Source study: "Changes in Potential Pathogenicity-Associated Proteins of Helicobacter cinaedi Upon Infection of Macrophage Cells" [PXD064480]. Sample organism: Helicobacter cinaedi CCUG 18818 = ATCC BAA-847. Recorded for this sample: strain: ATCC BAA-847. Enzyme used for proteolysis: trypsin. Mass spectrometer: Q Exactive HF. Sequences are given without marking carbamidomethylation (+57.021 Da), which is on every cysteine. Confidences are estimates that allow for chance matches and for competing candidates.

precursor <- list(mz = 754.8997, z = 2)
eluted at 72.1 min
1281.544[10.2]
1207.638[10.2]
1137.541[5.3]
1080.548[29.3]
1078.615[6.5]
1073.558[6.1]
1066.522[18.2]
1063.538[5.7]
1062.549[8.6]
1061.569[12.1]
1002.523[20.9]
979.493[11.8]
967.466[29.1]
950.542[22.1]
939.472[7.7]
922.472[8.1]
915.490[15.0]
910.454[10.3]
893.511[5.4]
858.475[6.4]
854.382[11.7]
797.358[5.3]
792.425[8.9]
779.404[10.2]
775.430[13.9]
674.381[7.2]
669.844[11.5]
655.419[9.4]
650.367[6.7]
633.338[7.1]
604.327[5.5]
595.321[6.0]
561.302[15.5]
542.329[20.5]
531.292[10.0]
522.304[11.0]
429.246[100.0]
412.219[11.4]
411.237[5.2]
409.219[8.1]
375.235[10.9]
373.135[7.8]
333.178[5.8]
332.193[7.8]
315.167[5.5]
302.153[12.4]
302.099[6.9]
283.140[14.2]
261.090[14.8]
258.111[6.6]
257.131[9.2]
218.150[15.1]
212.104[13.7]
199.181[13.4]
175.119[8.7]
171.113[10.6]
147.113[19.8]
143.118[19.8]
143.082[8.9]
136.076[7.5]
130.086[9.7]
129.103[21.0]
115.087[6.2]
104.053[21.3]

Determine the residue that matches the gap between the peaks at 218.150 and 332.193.
Observed difference: 114.043. Matching residue: asparagine (N). Residue mass: 114.043.

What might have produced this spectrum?
GLMEQGTHLLPNAK
Assignment confidence: 0.99
Next best: none found

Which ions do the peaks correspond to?
y4 at 429.246, b10 at 1080.548, b9 at 967.466, y9 at 950.542, imm(M) at 104.053, y1-18 at 129.103, y5 at 542.329, y1 at 147.113, a2 at 143.118, y2 at 218.150, int ME at 261.090, int PNA at 283.140, int PN at 212.104, b3 at 302.153, y10-17 at 1061.569, b8 at 854.382, y12(2+) at 669.844, y4-17 at 412.219, b2 at 171.113, y11 at 1207.638, y10-17(2+) at 531.292, y1-17 at 130.086, y6 at 655.419, b10-18 at 1062.549, int GTHL at 409.219, y3 at 332.193, a9 at 939.472, y11-18(2+) at 595.321, y3-17 at 315.167, y11(2+) at 604.327, y8 at 893.511, y4-18 at 411.237

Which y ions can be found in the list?
y1, y2, y3, y4, y5, y6, y8, y9, y11 and y12.

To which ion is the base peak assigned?
The annotation at m/z 429.246 is y4, which stands for the last 4 residues (PNAK), charge 1+.

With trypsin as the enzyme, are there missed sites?
There are none.

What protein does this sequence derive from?
phosphoglycolate phosphatase (HCBAA847_1271, A0AAI8QH83), residues 78 to 91 (shared; other genes: 1).